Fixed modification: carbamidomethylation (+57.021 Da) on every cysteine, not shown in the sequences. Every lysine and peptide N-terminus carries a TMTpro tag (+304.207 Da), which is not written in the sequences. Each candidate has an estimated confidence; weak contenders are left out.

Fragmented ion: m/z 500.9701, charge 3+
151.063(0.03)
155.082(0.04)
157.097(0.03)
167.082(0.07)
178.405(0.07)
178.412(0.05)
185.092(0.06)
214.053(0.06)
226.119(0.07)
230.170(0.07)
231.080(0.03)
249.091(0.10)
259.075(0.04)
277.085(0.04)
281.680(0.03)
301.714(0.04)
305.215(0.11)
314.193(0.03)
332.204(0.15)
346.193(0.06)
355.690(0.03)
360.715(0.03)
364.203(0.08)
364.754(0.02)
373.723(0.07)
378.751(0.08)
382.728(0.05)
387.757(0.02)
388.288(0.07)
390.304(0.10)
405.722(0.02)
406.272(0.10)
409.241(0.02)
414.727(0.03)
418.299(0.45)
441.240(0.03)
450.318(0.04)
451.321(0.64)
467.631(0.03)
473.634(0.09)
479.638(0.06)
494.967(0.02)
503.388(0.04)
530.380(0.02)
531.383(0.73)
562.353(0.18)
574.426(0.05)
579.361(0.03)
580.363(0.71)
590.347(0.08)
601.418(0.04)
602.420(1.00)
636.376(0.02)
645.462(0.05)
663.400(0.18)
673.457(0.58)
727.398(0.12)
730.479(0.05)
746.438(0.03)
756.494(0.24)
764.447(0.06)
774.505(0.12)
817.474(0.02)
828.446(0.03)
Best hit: LLAATM(+15.99)EK, probability 99%
PTMs: oxidation on M6
Calculated mass: 1499.8878 Da
Precursor error: +0.4 ppm
Share of listed intensity explained: 80%
Backbone bonds with an ion: 7 of 7
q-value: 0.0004
Organism: Homo sapiens
Order not shown by the fragments: none
Fragment annotation:
int(TM(+15.99)-18): 231.080
int(TM(+15.99)): 249.091
int(M(+15.99)E-18): 259.075
int(M(+15.99)E): 277.085
y2-18(2+): 281.680
cleaved tag: 305.215
y3-64(2+): 332.204
y3-17(2+): 355.690
y3(2+): 364.203
y4-64(2+): 382.728
a1: 390.304
y4-18(2+): 405.722
y4(2+): 414.727
b1: 418.299
y5-18(2+): 441.240
y1: 451.321
prec-64(3+): 479.638
prec-18(3+): 494.967
a2: 503.388
b2: 531.383
y2-18: 562.353
a3: 574.426
y2: 580.363
b3: 602.420
a4: 645.462
y3-64: 663.400
b4: 673.457
y3: 727.398
b5-18: 756.494
y4-64: 764.447
b5: 774.505
y4: 828.446

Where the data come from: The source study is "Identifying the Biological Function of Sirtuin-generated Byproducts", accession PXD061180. Biological source: Homo sapiens. Sample conditions: strain: HCT116; material: cell lysate; extract: soluble fraction after 48-58 °C heat gradient; multiplexed treatments: water control, O-acetyl-ADP-ribose, ADP-ribose, nicotinamide, NAD, AMP (1 mM each). Proteins were subjected to digestion with trypsin. Note that the data were acquired on Orbitrap Fusion Lumos with HCD fragmentation.